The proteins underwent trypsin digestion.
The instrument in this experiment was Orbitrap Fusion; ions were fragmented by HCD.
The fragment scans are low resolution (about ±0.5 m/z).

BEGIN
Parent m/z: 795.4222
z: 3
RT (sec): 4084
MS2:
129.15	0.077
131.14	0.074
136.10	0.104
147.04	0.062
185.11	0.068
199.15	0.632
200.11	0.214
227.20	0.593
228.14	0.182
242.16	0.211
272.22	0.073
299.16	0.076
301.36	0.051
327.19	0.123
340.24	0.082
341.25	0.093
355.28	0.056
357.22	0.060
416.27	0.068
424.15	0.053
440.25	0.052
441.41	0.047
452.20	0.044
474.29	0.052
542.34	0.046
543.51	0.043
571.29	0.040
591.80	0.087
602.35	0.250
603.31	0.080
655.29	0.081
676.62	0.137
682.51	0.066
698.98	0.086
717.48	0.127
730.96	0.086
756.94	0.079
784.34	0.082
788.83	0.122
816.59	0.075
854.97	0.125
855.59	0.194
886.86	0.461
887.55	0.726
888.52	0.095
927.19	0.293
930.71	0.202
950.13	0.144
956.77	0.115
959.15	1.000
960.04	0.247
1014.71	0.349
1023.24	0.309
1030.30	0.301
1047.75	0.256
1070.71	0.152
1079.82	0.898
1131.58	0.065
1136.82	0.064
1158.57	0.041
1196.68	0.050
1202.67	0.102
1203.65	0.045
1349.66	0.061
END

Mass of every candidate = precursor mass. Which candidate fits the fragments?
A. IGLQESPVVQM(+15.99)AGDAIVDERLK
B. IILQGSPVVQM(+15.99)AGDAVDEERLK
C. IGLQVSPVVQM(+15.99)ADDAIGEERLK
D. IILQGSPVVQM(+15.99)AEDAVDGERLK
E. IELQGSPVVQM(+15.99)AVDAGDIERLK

Candidate D. How many b and y ions does each candidate match? 3 for A, 14 for B, 5 for C, 18 for D and 4 for E.

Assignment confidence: very high, 99%
Annotation:
147.04: y1
416.27: y3
602.35: y5
717.48: y6
816.59: y7
887.55: y8
1131.58: y10
1202.67: y11
1349.66: y12
788.83: y14++
886.86: y16++
930.71: y17++
959.15: y18++
1023.24: y19++
682.51: y19+++
1079.82: y20++
227.20: b2
340.24: b3
129.15: y1-H2O
242.16: y2-H2O
950.13: y18-H2O++
1070.71: y20-H2O++
199.15: a2
591.80: b11++ or y16+++
603.31: y5 13C
888.52: y8 13C
1203.65: y11 13C